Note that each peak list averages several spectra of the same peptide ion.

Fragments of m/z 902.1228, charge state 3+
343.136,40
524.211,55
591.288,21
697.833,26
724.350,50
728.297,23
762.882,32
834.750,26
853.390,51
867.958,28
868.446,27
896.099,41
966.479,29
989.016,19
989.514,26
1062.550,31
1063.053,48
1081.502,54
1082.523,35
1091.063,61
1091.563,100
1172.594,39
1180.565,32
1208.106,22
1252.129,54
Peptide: AMSAYGFEIVQTLIVDIEPDEHVK
Confidence in the match: 0.90
Theoretical neutral mass: 2703.3466 Da
Explained intensity: 86%
Bonds covered: 12 of 23
Order not fixed by the main ion series: A1-M2, E8-I9, V10-I14, P19-K24
Marked peaks:
b(4)-H2O: 343.136
b(5): 524.211
y(6): 724.350
b(7): 728.297
y(22)^3: 834.750
y(7): 853.390
y(15)^2: 867.958
y(15)^2 13C: 868.446
prec-H2O^3: 896.099
y(8): 966.479
y(17)^2: 989.016
y(17)^2 13C: 989.514
y(18)^2: 1062.550
y(18)^2 13C: 1063.053
y(9): 1081.502
y(9) 13C: 1082.523
y(19)^2: 1091.063
y(19)^2 13C: 1091.563
y(20)^2: 1172.594
y(10): 1180.565
y(21)^2: 1208.106

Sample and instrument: The material is from Zea mays. These are CID spectra.